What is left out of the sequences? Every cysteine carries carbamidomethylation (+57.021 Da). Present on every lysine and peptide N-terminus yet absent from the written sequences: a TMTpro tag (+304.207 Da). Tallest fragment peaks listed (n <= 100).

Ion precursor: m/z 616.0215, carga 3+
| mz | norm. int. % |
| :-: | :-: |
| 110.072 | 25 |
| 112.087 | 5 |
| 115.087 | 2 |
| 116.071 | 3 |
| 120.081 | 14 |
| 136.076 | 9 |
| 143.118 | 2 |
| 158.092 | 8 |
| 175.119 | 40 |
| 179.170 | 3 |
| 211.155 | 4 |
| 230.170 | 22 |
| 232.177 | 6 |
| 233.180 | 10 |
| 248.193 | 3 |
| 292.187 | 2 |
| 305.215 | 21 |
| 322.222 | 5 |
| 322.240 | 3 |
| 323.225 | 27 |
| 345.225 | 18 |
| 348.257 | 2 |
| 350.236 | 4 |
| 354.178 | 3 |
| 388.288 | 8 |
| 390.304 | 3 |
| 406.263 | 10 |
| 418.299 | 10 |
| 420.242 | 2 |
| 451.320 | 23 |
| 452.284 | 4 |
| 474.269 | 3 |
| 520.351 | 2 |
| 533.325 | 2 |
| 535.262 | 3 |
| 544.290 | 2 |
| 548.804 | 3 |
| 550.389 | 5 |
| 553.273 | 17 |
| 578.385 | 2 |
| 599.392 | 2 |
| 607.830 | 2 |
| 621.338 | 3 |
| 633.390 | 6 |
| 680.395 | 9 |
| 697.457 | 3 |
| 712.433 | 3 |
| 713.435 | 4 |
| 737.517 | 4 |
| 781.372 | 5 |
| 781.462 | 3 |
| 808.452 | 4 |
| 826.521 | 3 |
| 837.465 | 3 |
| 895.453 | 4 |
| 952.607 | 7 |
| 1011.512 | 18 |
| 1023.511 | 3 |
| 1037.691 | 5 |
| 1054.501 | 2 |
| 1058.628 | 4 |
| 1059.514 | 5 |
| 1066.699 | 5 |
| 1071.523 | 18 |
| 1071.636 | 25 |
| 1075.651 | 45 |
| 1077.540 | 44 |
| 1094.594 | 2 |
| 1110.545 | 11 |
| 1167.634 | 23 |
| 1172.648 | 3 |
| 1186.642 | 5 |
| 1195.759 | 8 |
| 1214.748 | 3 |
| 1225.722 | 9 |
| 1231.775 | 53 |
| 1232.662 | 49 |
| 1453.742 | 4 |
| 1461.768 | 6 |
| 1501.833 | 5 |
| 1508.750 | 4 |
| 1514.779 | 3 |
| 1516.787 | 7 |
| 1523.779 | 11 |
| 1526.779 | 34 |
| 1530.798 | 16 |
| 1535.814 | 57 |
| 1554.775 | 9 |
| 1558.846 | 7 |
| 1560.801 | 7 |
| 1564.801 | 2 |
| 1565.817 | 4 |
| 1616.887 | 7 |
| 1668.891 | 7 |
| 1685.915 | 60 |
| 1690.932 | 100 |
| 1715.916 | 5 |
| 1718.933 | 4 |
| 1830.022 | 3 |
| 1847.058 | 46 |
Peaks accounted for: 175.119 [y1]; 345.225 [y3]; 474.269 [y4]; 621.338 [y5]; 781.372 [y6]; 737.517 [b1]; 952.607 [b3]; 1225.722 [b5]; 1501.833 [b7]; 1558.846 [b8]; 158.092 [y1-NH3]; 112.087 [R-NH3 immonium]; 120.081 [F immonium]; 305.215 [whole tag]
Suggested sequence: KSQLCFEGLR (confidence 0.90)
Modifications: only the fixed ones | Molecular formula: C69[13C]14H138N18[15N]4O22S | Theoretical neutral mass: 1845.0428 Da | Precursor error: -0.1 ppm | Intensity explained: 13% | Bonds covered: 8 of 9 | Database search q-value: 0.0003 | Species: Python bivittatus | Order not fixed by the main ion series: S2-Q3

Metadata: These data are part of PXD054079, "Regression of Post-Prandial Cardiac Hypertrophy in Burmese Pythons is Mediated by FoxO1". Sample species: Python bivittatus. Proteolysis was carried out with trypsin. Acquired on Q Exactive HF-X. The peak lists were processed by MaxQuant, which moves fragments of known charge to their 1+ m/z.